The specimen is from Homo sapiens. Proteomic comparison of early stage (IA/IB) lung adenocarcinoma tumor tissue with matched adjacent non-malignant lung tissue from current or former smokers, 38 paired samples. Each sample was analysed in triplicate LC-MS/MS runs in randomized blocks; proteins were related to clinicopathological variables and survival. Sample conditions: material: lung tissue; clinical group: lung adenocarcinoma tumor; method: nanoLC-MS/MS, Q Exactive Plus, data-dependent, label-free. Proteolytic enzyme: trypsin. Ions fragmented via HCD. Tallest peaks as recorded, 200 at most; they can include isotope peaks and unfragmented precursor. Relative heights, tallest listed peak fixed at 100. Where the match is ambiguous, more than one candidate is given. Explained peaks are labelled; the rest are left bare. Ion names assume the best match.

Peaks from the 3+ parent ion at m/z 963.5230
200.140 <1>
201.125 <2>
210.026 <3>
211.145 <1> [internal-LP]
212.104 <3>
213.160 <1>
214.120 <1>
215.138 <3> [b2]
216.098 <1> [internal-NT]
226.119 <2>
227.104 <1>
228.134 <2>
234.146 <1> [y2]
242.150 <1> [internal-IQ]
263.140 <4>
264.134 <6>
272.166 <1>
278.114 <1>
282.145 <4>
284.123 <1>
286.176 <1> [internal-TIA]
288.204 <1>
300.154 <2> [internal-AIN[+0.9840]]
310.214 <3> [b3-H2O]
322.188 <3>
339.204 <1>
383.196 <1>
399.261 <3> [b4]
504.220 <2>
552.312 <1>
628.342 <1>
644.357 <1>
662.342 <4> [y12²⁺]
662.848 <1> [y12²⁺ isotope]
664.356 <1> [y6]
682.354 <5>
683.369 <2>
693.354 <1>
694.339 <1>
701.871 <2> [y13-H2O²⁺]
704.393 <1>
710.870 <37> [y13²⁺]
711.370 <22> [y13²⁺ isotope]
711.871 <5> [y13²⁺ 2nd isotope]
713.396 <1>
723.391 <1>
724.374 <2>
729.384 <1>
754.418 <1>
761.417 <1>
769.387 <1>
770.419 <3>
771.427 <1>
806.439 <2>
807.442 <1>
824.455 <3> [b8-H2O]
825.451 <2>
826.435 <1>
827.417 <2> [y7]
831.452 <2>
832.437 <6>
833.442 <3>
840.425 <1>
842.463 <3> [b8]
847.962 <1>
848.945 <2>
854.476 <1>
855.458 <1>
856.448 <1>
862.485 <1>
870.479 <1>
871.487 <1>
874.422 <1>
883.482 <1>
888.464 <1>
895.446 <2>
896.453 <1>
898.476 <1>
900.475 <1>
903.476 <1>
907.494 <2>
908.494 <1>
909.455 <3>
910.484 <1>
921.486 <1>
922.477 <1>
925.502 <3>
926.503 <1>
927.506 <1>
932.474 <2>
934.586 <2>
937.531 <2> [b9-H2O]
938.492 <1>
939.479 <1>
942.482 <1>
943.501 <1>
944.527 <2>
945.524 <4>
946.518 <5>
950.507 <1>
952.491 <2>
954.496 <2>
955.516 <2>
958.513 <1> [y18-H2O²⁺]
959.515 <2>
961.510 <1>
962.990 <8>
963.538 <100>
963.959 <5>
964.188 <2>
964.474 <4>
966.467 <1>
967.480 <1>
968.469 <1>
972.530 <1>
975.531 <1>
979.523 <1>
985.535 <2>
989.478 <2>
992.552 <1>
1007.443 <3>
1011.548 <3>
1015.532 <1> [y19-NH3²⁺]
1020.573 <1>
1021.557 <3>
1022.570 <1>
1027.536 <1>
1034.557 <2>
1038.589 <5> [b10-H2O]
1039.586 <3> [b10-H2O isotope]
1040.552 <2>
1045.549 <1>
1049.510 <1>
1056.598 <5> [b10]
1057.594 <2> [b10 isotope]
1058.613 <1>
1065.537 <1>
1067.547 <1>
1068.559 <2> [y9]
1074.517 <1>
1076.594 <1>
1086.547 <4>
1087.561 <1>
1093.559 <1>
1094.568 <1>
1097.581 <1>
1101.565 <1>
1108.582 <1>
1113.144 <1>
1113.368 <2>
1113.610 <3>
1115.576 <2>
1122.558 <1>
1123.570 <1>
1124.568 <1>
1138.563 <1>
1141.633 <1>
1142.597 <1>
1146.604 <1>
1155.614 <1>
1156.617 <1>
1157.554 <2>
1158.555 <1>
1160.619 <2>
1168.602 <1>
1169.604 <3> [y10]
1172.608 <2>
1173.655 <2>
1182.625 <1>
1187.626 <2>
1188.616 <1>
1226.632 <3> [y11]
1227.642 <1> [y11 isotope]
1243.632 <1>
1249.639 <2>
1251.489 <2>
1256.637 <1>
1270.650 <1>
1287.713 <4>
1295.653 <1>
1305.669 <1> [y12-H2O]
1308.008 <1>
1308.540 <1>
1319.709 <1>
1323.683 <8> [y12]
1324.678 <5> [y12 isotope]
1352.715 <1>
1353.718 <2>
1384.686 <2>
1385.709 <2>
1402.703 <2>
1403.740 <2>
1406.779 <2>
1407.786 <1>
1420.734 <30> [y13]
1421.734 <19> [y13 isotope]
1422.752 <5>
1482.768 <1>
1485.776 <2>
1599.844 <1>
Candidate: ITIAIN[+0.9840]NTLTPTTLPPGTIQYLTDTSK
Chance of being right: 45%
Not ruled out: ITIAINN[+0.9840]TLTPTTLPPGTIQYLTDTSK, probability 45%
The peaks do not settle the modification site.
Protein: Beta-glucuronidase (GUSB, P08236)
Residues: 168-194
Organism: Homo sapiens
Observed mass: 2887.547 Da